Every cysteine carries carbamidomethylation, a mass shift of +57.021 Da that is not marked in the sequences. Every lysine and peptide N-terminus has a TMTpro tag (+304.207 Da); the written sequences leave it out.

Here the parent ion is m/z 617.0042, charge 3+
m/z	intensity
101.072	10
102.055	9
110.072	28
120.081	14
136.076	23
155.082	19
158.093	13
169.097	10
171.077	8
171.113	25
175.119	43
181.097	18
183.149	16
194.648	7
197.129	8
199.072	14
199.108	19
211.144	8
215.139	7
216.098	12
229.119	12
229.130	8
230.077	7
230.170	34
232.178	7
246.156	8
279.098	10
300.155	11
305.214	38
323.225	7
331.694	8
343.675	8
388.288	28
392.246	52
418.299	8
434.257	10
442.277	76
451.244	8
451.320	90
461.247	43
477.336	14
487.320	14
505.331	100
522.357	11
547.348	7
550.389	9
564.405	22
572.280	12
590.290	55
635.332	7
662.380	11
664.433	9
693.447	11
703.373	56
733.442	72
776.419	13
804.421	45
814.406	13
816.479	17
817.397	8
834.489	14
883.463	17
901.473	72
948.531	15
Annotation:
101.072: imm. Q
102.055: imm. E
158.093: y1-NH3+
171.113: int PT-CO
175.119: y1+
181.097: int PT-H2O
197.129: int TI-H2O
199.108: int PT
215.139: int TI
216.098: int TN
229.119: int LD
229.130: y2-NH3+
246.156: y2+
305.214: tag ion
343.675: y6-NH3++
392.246: b1+
451.244: y8++
461.247: y4+
477.336: a2+
487.320: b2-H2O+
505.331: b2+
572.280: y5-H2O+
590.290: y5+
703.373: y6+
733.442: b4+
804.421: y7+
816.479: b5-H2O+
834.489: b5+
883.463: y8-H2O+
901.473: y8+
948.531: b6+
Suggested sequence: SLLDTNPTIESQAR
Confidence: very strong, 99%
Modifications: only the fixed ones | Calculated monoisotopic mass: 1847.9913 Da | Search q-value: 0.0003 | Order not shown by the fragments: L3-D4, S11-Q12

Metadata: Source organism: Arabidopsis thaliana. Nine-day-old seedlings were lysed in SDT buffer, digested with trypsin by FASP, and 100 µg peptides per sample were TMT-labelled. The pooled peptides were fractionated and analysed by LC-MS/MS on a Q Exactive HF. Sample conditions: material: seedlings; medium: MS solid medium. Proteins were digested with trypsin. Note that the data were acquired on Q Exactive HF with HCD fragmentation.